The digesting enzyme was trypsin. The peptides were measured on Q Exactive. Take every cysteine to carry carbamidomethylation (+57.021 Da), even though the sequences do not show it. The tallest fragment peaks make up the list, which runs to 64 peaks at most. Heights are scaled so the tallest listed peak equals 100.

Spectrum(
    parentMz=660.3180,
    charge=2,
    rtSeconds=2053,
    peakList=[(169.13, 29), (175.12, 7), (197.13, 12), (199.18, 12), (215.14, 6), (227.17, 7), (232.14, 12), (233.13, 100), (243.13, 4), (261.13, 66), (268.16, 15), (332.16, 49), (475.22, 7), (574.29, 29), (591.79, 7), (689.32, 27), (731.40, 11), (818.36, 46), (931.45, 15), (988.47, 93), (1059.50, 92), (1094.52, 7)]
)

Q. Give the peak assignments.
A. 175.12 y_1; 197.13 b_2-CH4SO; 215.14 int(LE-CO); 232.14 y_2; 233.13 a_2; 243.13 int(LE); 261.13 b_2; 268.16 b_3-CH4SO; 332.16 b_3; 475.22 y_4; 574.29 y_5; 689.32 y_6; 818.36 y_7; 931.45 y_8; 988.47 y_9; 1059.50 y_10

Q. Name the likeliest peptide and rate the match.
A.
1) M[Oxidation]LAGLEDVNEGR, probability 0.99

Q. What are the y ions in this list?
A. y1, y2, y4, y5, y6, y7, y8, y9 and y10.

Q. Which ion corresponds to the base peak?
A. m/z 233.13 is a_2: the first 2 residues (ML), charge 1+, minus CO.

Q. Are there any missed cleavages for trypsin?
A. Zero missed sites.

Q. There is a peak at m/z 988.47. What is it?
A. Assignment for m/z 988.47: y_9, i.e. the last 9 residues (GLEDVNEGR), charge 1+.